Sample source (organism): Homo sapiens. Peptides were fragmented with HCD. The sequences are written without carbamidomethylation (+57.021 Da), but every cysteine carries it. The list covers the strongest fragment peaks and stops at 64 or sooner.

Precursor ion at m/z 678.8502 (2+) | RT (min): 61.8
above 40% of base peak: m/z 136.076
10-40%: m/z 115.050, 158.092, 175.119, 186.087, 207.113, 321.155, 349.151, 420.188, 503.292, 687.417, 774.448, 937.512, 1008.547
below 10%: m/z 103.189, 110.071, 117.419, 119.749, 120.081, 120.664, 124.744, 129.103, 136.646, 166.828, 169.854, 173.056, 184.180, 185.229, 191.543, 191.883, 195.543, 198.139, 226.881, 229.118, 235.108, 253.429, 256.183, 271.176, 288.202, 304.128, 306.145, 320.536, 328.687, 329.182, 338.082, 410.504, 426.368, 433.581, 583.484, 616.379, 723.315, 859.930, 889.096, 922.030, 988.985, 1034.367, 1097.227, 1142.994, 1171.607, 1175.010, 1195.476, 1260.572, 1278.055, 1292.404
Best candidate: [Carbamyl]-AAYAYSALSQIR
Confidence: 99%
PTMs: carbamylation on the N-terminus | Calculated mass: 1355.6834 Da | Precursor error: +1.8 ppm | Explained intensity: 78% | Protein: Ragulator complex protein LAMTOR1 (LAMTOR1, Q6IAA8) | Order not fixed by the main ion series: S9-Q10
Matched peaks: 136.076 = immonium Y, 349.151 = b3, 186.087 = b2, 937.512 = y8, 774.448 = y7, 1008.547 = y9, 175.119 = y1, 115.050 = b1, 207.113 = internal AY-CO, 687.417 = y6, 503.292 = y4, 420.188 = b4, 158.092 = a2, 321.155 = a3, 616.379 = y5, 235.108 = internal AY, 271.176 = y2-NH3, 306.145 = internal AYA, 1171.607 = y10, 288.202 = y2, 329.182 = internal LSQ, 723.315 = b7-H2O